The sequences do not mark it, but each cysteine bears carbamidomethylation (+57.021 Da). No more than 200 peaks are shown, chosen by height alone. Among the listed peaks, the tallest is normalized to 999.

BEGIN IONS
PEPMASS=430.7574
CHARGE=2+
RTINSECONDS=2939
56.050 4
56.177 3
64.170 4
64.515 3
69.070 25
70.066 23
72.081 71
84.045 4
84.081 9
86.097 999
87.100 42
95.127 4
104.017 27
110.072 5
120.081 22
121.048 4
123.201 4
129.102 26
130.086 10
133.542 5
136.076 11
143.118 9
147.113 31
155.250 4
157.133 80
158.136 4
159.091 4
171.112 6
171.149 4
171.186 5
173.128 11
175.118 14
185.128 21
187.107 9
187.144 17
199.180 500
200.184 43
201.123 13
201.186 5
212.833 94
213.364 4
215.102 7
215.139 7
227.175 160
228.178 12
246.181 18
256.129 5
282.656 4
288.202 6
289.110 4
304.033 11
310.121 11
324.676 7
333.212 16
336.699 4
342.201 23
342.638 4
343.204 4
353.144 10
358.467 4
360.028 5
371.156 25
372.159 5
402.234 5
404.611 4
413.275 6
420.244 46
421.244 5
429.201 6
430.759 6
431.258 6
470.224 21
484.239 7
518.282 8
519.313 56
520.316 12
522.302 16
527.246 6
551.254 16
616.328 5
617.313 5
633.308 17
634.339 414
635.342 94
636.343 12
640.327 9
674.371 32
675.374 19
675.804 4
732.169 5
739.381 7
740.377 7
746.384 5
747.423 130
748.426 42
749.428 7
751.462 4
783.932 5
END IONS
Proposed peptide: ILDVSSVK (99%)
Calculated monoisotopic mass: 859.5015 Da
Mass error: -1.4 ppm
Explained intensity: 79%
Taxon: Cryptococcus neoformans
Neutral mass: 859.500 Da
Order not fixed by the main ion series: none
Annotation:
147.113  y1
246.181  y2
333.212  y3
420.244  y4
519.313  y5
634.339  y6
747.423  y7
227.175  b2
342.201  b3
129.102  y1-H2O
130.086  y1-NH3
402.234  y4-H2O
616.328  y6-H2O
617.313  y6-NH3
199.180  a2
430.759  parent(2+)
187.107  int. VS
215.102  int. DV
72.081  imm(V)
84.081  imm(K-NH3)
86.097  imm(L/I)
87.100  imm(L/I) 13C
200.184  a2 13C
201.186  a2 13C2
228.178  b2 13C
343.204  b3 13C
421.244  y4 13C
431.258  parent(2+) 13C
520.316  y5 13C
635.342  y6 13C
636.343  y6 13C2
748.426  y7 13C
749.428  y7 13C2

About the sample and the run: Sample: Cryptococcus neoformans VNI. The sample: strain: clinical isolate 2807 (VNI); material: cytoplasmic protein extract of yeast cells; medium: minimal medium. Proteolytic enzyme: trypsin. Mass spectrometer used: Q Exactive HF.